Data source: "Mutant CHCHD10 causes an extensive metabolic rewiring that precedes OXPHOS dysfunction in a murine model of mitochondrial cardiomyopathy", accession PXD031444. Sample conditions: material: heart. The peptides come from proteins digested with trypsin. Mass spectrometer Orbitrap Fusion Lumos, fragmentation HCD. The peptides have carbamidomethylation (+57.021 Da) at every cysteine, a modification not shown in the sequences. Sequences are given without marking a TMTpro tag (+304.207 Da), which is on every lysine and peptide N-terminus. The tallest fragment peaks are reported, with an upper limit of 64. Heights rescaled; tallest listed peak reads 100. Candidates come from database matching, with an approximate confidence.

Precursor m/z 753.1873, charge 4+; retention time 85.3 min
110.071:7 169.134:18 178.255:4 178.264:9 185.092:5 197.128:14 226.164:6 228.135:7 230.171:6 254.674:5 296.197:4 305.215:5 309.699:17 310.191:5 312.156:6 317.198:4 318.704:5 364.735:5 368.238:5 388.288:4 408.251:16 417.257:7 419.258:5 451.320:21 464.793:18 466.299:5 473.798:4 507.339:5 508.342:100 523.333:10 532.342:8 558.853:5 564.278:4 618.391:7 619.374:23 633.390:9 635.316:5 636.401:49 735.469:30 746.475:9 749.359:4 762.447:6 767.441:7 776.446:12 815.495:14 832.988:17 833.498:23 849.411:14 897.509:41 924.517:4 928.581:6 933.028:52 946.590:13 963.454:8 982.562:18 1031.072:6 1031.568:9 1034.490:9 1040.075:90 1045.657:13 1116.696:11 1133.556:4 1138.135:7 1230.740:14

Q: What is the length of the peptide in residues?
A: Its length is 23 residues.

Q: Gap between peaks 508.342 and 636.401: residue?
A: Spacing 128.059 -> glutamine (Q), residue mass 128.059.

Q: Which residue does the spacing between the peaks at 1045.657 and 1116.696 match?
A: It works out to 71.039, which fits alanine (A) (residue mass 71.037).

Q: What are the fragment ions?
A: y1 = 451.320, y1 2+ = 226.164, y2 = 508.342, y2 2+ = 254.674, y3 = 636.401, y3 2+ = 318.704, y4 = 735.469, y4 2+ = 368.238, y6 2+ = 466.299, b1 = 419.258, b2 = 532.342, b3 = 633.390, b4 = 746.475, b5 = 833.498, b6 = 946.590, b7 = 1045.657, b8 = 1116.696, b9 = 1230.740, b12 2+ = 776.446, b13 2+ = 832.988, b14 2+ = 897.509, b15 2+ = 933.028, b16 2+ = 982.562, b17 2+ = 1040.075, b19 2+ = 1138.135, y3-H2O = 618.391, y3-NH3 = 619.374, y3-NH3 2+ = 310.191, b5-H2O = 815.495, b6-H2O = 928.581, b12-H2O 2+ = 767.441, b15-NH3 2+ = 924.517, b17-H2O 2+ = 1031.072, b17-NH3 2+ = 1031.568, int(PV-CO) = 169.134, int(PS) = 185.092, int(PV) = 197.128, int(VQ) = 228.135, int(PVV) = 296.197, int(VDP) = 312.156, int(PSHLE) = 564.278, int(PSHLEA) = 635.316, immonium H = 110.071, intact tag = 305.215

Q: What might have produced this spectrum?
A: NITLSLVANPSHLEAVDPVVQGK
Certainty: near certain
Next best: none close

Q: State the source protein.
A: 2-oxoglutarate dehydrogenase-like, mitochondrial (Ogdhl, E9Q7L0), residues 371 to 393.

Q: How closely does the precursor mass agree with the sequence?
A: The expected m/z is 753.1862, making the error +1.5 ppm.

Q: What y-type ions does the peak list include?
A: y1, y2, y3, y4 and y6.

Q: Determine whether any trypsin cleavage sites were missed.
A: None.